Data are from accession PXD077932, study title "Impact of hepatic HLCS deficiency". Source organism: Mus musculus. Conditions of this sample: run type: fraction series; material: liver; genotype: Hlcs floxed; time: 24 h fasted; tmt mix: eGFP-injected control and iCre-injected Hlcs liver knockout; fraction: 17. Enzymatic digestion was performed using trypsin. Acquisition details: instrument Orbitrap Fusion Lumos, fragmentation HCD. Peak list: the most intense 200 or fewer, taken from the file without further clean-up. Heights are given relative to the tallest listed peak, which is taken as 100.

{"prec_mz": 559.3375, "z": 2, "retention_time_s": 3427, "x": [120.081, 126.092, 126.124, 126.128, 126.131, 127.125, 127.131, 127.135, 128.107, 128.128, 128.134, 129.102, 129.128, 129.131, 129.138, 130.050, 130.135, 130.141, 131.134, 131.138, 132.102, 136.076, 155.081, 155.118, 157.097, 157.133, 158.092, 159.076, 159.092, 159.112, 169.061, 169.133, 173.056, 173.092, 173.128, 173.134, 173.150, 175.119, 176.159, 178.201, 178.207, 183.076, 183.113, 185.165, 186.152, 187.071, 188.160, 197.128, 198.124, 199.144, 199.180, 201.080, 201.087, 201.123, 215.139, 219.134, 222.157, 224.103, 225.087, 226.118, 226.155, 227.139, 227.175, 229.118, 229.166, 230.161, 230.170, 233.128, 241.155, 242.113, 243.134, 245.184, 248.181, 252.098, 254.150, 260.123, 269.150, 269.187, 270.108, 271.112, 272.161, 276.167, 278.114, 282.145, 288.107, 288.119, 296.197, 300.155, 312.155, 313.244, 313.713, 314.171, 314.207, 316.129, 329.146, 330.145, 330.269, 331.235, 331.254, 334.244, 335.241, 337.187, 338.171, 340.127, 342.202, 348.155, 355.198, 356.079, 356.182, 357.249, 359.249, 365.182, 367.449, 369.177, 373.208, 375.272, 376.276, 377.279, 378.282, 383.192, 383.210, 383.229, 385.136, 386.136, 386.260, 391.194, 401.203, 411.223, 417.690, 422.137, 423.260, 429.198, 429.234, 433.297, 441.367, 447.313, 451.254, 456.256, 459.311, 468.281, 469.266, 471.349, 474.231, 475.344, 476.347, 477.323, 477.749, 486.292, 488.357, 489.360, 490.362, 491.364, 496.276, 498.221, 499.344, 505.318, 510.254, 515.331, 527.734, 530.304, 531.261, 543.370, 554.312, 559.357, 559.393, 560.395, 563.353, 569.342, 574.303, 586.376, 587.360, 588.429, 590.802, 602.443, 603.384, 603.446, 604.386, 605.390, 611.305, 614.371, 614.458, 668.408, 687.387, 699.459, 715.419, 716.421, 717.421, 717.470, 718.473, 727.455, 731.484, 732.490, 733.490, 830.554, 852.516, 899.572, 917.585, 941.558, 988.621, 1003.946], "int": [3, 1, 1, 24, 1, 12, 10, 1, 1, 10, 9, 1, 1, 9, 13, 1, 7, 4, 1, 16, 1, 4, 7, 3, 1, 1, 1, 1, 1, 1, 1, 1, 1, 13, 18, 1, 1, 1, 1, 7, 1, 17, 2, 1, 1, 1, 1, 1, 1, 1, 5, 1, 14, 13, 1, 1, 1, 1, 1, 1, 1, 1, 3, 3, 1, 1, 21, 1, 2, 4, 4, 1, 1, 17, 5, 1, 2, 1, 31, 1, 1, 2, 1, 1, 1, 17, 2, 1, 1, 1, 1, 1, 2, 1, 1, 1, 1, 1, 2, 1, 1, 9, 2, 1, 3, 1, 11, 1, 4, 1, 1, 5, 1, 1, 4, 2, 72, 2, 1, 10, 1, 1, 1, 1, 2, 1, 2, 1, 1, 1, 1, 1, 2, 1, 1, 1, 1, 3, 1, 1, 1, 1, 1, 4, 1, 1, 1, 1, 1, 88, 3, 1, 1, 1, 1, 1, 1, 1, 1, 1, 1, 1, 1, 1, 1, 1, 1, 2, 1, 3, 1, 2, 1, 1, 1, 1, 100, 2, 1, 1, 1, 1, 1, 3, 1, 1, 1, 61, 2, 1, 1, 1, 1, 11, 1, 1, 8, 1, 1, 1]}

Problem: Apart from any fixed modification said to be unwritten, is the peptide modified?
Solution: Reportable modification: yes; a TMT 6/10/11-plex tag on K8.

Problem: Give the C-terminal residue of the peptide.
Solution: K, that is, lysine.

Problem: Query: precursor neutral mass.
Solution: With 1.00728 as the proton mass, (m/z − 1.00728) × 2 = 1116.660 Da.

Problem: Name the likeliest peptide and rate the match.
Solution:
1. EASLLDIK(+229.16) (confidence 99%)

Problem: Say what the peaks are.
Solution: 604.386 (y3); 489.360 (y2); 376.276 (y1); 717.470 (y4); 270.108 (b3-H2O); 126.128 (tag reporter); 230.170 (tag ion); 173.128 (internal-SL-CO); 183.076 (b2-H2O); 288.119 (b3); 131.138 (tag reporter); 201.087 (b2); 129.138 (tag reporter); 201.123 (internal-SL); 173.092 (a2); 127.125 (tag reporter); 830.554 (y5); 128.128 (tag reporter); 127.131 (tag reporter); 383.192 (b4-H2O); 129.131 (tag reporter); 128.134 (tag reporter); 917.585 (y6); 130.135 (tag reporter); 254.150 (internal-ASL-H2O); 199.180 (internal-LL-CO); 130.141 (tag reporter); 373.208 (a4); 586.376 (y3-H2O); 229.118 (internal-LD); 699.459 (y4-H2O); 490.362 (y2 isotope); 227.175 (internal-LL); 342.202 (internal-LLD); 605.390 (y3 isotope); 377.279 (y1 isotope); 718.473 (y4 isotope); 401.203 (b4); 314.207 (internal-SLL); 429.234 (internal-SLLD); 296.197 (internal-SLL-H2O); 183.113 (internal-SL-H2O); 359.249 (y1-NH3); 587.360 (y3-NH3); 159.076 (internal-AS); 496.276 (b5-H2O); 272.161 (internal-ASL); 126.124 (tag reporter); 471.349 (y2-H2O); 131.134 (tag reporter); 899.572 (y6-H2O); 260.123 (a3); 611.305 (b6-H2O); 271.112 (b3-H2O isotope); 988.621 (y7); 491.364 (y2 2nd isotope); 378.282 (y1 2nd isotope); 127.135 (tag reporter); 129.128 (tag reporter); 126.131 (tag reporter)

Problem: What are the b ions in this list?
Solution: b2, b3 and b4.

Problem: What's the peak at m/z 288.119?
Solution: The ion at m/z 288.119 is b3, corresponding to the first 3 residues (EAS), charge 1+.

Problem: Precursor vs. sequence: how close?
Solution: By calculation the m/z is 559.3369, which means an error of +1.0 ppm.

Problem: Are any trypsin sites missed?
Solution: It has none.